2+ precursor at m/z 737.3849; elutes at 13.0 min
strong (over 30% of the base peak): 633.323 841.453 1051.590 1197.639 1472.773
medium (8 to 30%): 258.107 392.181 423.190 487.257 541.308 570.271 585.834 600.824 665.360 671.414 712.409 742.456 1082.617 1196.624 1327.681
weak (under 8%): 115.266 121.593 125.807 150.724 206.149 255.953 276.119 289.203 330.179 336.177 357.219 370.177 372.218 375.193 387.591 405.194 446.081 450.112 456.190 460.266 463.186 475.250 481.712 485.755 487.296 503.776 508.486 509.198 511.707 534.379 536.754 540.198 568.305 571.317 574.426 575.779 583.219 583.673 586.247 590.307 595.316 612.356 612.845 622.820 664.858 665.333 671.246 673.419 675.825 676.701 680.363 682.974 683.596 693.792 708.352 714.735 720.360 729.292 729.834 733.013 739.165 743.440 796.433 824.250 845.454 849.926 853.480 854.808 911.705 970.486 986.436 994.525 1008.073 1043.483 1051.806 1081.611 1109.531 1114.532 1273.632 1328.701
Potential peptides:
1. TVRQNLEPLFEQ - firm, 99%
Modified residues: none; Chemical formula: C65H104N18O21; Calculated mass: 1472.7623 Da; Mass error: -4.8 ppm; Matched intensity: 33%; Measured neutral mass: 1472.755 Da; Termini: one end was not made by the enzyme; Order not shown by the fragments: T1-V2, Q4-L6, P8-L9
Peak annotations: 258.107: y2-18, 276.119: y2, 357.219: b3, 423.190: y3, 487.257: internal EPLF, 633.323: y5, 712.409: b6, 841.453: b7, 1051.590: b9, 1273.632: y10, 1327.681: b11

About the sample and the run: Sample source (organism): Homo sapiens. For digestion, trypsin was used. Fragmentation by CID; spectra measured on timsTOF Pro.